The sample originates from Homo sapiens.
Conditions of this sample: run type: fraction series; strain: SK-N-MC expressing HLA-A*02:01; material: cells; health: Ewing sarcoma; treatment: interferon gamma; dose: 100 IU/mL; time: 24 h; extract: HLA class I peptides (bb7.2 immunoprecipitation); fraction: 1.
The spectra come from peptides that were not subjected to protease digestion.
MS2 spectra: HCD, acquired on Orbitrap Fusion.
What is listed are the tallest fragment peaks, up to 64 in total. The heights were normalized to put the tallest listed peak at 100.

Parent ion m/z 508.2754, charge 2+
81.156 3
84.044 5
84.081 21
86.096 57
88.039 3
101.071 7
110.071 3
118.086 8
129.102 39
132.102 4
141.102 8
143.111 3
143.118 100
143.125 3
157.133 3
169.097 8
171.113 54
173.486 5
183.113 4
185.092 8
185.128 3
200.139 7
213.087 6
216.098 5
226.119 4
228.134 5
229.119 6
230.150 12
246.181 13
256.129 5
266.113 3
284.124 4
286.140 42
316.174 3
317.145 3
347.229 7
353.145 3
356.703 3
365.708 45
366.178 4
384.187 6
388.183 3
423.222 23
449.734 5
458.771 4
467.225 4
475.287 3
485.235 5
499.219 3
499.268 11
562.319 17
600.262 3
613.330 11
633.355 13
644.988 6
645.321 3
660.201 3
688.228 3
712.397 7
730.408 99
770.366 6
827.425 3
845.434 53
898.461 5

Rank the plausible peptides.
#1 GLDPASQTKV (0.99)

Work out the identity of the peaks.
84.044 is imm Q-NH3, 84.081 is imm K-NH3, 86.096 is imm L/I, 88.039 is imm D, 101.071 is imm Q, 118.086 is y1, 141.102 is internal PA-CO, 143.118 is a2, 169.097 is internal PA, 171.113 is b2, 185.092 is internal DP-CO, 213.087 is internal DP, 216.098 is internal SQ, 229.119 is internal LD, 230.150 is internal TK, 246.181 is y2, 256.129 is internal PAS, 284.124 is internal DPA, 286.140 is b3, 317.145 is internal SQT, 347.229 is y3, 356.703 is y7-H2O^2, 365.708 is y7^2, 384.187 is internal PASQ, 388.183 is internal ASQT, 423.222 is y8^2, 449.734 is b9^2, 475.287 is y4, 485.235 is internal PASQT, 499.268 is p-H2O^2, 562.319 is y5, 613.330 is internal PASQTK, 633.355 is y6, 712.397 is y7-H2O, 730.408 is y7, 770.366 is b8, 827.425 is y8-H2O, 845.434 is y8, 898.461 is b9

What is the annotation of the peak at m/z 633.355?
At m/z 633.355 the ion is y6, which denotes the last 6 residues (ASQTKV), charge 1+.

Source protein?
Kinesin light chain 2 (KLC2, Q9H0B6), residues 482 to 491.

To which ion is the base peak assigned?
Assignment for m/z 143.118: a2, i.e. the first 2 residues (GL), charge 1+, minus CO.